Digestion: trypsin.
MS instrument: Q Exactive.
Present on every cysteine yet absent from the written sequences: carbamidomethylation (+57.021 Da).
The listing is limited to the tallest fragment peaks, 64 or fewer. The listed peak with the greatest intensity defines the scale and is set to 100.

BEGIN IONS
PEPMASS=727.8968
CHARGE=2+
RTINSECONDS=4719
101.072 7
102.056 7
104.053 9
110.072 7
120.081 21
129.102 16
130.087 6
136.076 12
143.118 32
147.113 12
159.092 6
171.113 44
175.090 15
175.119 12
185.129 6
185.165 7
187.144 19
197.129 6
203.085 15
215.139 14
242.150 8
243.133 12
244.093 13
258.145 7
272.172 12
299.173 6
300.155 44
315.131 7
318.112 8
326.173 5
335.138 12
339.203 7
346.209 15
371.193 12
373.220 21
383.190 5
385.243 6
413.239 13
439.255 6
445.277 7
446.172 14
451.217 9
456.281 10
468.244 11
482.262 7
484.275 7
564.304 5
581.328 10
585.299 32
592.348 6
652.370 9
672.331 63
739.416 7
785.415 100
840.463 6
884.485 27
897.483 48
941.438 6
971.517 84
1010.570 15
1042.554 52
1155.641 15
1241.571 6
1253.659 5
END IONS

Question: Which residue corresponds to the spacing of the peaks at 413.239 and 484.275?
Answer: The interval measures 71.036 and matches alanine (A), residue mass 71.037.

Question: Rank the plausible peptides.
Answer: GLELASVISPDTPR (confident)

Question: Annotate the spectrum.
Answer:
- y1, 175.119
- y2, 272.172
- y3, 373.220
- y5, 585.299
- y6, 672.331
- y7, 785.415
- y8, 884.485
- y9, 971.517
- y10, 1042.554
- y11, 1155.641
- b2, 171.113
- b3, 300.155
- b4, 413.239
- b5, 484.275
- b7-18, 652.370
- a2, 143.118
- a4, 385.243
- a5, 456.281
- int LA, 185.129
- int LE-28, 215.139
- int LE, 243.133
- int ASV, 258.145
- imm(E), 102.056

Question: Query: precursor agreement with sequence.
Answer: The expected m/z is 727.8961, making the error +1.0 ppm.